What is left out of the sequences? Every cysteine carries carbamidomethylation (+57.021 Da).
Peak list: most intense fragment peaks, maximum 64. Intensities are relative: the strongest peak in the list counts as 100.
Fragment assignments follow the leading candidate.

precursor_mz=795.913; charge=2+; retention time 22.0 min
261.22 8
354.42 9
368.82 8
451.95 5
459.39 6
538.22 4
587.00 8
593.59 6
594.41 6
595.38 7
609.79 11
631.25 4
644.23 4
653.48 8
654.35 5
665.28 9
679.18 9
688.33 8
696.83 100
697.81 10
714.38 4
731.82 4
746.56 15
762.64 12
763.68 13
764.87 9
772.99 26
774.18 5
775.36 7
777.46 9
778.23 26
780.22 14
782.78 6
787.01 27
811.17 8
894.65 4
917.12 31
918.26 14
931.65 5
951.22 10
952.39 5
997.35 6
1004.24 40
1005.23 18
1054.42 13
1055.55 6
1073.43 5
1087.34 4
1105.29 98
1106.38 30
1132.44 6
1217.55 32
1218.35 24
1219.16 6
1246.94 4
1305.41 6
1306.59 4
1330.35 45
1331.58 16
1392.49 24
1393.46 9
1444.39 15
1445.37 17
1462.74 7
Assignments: 665.28 y6, 780.22 y7, 917.12 y8, 1004.24 y9, 1105.29 y10, 609.79 y11(2+), 1305.41 y12, 1392.49 y13, 696.83 y13(2+), 746.56 y14(2+), 587.00 b6, 811.17 b8, 997.35 b10, 1054.42 b11, 1217.55 b12, 1330.35 b13, 1444.39 b14, 1087.34 y10-18, 644.23 y12-18(2+), 787.01 p-18(2+), 918.26 y8+i, 1005.23 y9+i, 1055.55 b11+i, 1106.38 y10+i, 1306.59 y12+i, 1393.46 y13+i, 1445.37 b14+i
Interpretation: VVSSITSHS(fo)AGYLNK
How sure: 0.90
Also possible: none
Elemental formula: C69H111N19O24
Calculated mass: 1589.8049 Da
Matched intensity: 66%
Protein: Formate acetyltransferase (C8U37_10827, A0A2T5IKY9)
Protein positions: 70-84
Species: Trichococcus patagoniensis
Precursor neutral mass: 1589.811 Da
Residues whose order the peaks leave open: none

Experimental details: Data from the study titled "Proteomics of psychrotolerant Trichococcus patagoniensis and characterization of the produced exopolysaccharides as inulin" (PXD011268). Origin (species): Trichococcus patagoniensis. Sample conditions: strain: DSM 18806T; material: cells; treatment: growth at 30 °C; extract: French press lysate, in-gel tryptic digest; fraction: gel slice a. Proteolytic enzyme: trypsin. Instrument: LTQ Orbitrap; fragmentation: CID. Fragment tolerance: 0.5 m/z.